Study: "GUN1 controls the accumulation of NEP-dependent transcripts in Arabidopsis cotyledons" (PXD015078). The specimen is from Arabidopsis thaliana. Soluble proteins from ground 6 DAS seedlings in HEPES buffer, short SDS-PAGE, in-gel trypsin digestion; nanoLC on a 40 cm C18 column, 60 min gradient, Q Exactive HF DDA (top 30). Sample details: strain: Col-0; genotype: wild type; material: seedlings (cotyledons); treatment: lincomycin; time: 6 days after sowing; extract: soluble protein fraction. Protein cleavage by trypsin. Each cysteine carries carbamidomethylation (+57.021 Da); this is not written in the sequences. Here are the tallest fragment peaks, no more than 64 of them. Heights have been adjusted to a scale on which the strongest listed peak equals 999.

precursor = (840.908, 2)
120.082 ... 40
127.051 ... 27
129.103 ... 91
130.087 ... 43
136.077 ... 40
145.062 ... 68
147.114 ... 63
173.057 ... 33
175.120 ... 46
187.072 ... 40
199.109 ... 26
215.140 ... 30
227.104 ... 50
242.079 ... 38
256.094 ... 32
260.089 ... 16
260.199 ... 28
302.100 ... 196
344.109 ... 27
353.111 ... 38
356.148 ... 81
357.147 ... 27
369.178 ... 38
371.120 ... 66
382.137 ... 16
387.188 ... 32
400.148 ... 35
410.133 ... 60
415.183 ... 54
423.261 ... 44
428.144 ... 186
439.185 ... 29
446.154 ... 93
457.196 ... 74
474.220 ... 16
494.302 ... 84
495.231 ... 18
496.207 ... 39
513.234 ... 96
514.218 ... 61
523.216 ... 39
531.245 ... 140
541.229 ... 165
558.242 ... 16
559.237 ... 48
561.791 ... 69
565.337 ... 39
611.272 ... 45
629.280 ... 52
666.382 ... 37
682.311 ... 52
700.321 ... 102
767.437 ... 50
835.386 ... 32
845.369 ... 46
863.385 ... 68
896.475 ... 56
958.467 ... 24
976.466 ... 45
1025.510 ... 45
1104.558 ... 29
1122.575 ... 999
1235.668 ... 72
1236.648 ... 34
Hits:
1. GSN(deam)GEIPEETTAAYLK - very high
Theoretical neutral mass: 1679.7890 Da | Bond coverage: 13 of 15 | Precursor neutral mass: 1679.801 Da | Stretches of unproven order: G1-S2, G4-E5
Interpreted peaks: 147.114 y1 | 260.199 y2 | 423.261 y3 | 494.302 y4 | 565.337 y5 | 666.382 y6 | 767.437 y7 | 896.475 y8 | 1025.510 y9 | 1122.575 y10 | 561.791 y10^2 | 1235.668 y11 | 145.062 b2 | 260.089 b3 | 446.154 b5 | 559.237 b6 | 129.103 y1-H2O | 130.087 y1-NH3 | 1104.558 y10-H2O | 127.051 b2-H2O | 242.079 b3-H2O | 428.144 b5-H2O | 541.229 b6-H2O | 531.245 a6 | 173.057 internal-N(deam)G | 187.072 internal-GE | 199.109 internal-PE-CO | 227.104 internal-PE | 302.100 internal-N(deam)GE | 356.148 internal-PEE | 415.183 internal-N(deam)GEI | 457.196 internal-PEET | 558.242 internal-PEETT | 629.280 internal-PEETTA | 136.077 Y immonium